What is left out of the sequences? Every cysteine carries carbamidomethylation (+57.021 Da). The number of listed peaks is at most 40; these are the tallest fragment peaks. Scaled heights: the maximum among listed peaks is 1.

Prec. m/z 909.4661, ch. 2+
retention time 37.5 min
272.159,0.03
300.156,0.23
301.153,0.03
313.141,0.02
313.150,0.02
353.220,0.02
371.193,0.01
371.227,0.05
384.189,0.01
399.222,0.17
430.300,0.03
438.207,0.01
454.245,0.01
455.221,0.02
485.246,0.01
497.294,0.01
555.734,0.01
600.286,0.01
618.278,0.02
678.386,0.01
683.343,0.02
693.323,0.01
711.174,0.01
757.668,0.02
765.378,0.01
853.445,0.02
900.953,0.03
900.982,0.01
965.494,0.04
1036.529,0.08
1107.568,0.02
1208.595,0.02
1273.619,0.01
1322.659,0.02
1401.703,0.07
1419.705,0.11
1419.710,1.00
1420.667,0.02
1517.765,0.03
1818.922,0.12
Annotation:
1419.71,y13
300.16,b3
399.22,b4
1036.53,y9
1401.70,y13-H2O
371.23,a4
965.49,y8
430.30,y4
900.95,precursor-NH3^2
272.16,a3
1107.57,y10
455.22,int. PNTAA
853.45,b9
1322.66,y12
313.15,int. PNT
765.38,b8-NH3
384.19,int. PNTA
Peptide call: ADLVPNTAAYENEALVK (0.99)
Modifications: none
Mass error: -1.7 ppm
Backbone bonds with an ion: 7 of 16
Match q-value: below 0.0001
Source protein: Phosphomannomutase/phosphoglucomutase (CCNA_02347, A0A0H3CAF5)
Location: 7-23
Taxon: Caulobacter vibrioides
Measured neutral mass: 1816.918 Da

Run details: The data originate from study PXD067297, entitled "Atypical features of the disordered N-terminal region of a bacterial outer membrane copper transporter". The sample was prepared from Caulobacter vibrioides NA1000. Enzyme used for proteolysis: trypsin. Note that the instrument was timsTOF Pro.